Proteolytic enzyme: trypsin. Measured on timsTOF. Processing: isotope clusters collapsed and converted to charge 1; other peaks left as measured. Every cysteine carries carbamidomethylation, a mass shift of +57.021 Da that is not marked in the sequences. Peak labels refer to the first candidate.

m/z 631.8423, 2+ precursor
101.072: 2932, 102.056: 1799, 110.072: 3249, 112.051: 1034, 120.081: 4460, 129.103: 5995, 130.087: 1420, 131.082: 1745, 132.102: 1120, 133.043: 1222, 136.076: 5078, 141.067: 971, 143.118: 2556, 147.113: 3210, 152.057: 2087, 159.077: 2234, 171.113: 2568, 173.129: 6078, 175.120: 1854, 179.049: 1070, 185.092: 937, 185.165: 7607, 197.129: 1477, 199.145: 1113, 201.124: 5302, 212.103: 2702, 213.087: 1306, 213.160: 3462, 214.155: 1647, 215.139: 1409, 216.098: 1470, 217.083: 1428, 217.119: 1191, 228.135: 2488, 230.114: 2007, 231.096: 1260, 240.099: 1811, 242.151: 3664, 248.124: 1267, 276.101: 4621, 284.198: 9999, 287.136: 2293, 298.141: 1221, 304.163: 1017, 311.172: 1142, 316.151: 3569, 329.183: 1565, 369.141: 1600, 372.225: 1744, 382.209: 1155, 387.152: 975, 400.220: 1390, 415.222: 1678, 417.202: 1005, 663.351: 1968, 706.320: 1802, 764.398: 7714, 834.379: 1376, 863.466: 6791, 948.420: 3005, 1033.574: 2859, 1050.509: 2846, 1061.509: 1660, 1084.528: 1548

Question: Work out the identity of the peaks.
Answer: y1 +K (147.113); y6 (663.351); y7 +T (764.398); y8 +V (863.466); y10 +GL (1033.574); b2 +AS (159.077); b3 +A (230.114); b4 +G (287.136); b5 +L (400.220); y1-18 (129.103); y1-17 (130.087); b2-18 (141.067); b3-18 (212.103); b5-18 (382.209); a2 (131.082); a5 (372.225); internal SAG (216.098); internal AGL (242.151); internal SAGL (329.183); immonium C(cam) (133.043)

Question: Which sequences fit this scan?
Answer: ASAGLVTCGSVLK
Confidence in the match: confident
Alternatives: nothing close

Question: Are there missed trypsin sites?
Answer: The peptide contains none.